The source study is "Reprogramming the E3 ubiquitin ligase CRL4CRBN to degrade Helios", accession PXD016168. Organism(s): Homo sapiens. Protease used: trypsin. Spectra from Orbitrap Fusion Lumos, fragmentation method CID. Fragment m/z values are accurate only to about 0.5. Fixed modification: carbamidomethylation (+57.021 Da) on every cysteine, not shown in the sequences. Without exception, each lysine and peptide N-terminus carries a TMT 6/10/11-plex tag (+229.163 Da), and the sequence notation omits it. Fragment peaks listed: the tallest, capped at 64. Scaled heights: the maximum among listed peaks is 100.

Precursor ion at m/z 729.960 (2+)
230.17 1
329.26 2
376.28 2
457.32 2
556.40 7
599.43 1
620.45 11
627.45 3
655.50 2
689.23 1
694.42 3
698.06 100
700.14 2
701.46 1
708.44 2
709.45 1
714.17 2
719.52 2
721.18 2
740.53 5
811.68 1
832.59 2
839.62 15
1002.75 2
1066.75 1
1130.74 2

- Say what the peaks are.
  b_1 = 329.26; b_2 = 457.32; y_3 = 620.45; b_4 = 627.45; y_4 = 719.52; p-H2O++ = 721.18; b_5 = 740.53; y_5 = 832.59; b_6 = 839.62; y_8 = 1130.74

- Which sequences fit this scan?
  VQGLLVPM[Oxidation]K, probability 99%

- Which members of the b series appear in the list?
  b1, b2, b4, b5 and b6.

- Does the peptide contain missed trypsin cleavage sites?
  Count: 0.

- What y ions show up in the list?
  y3, y4, y5 and y8.

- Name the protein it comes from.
  Nuclear pore complex protein Nup214 (NUP214, P35658), residues 84 to 92.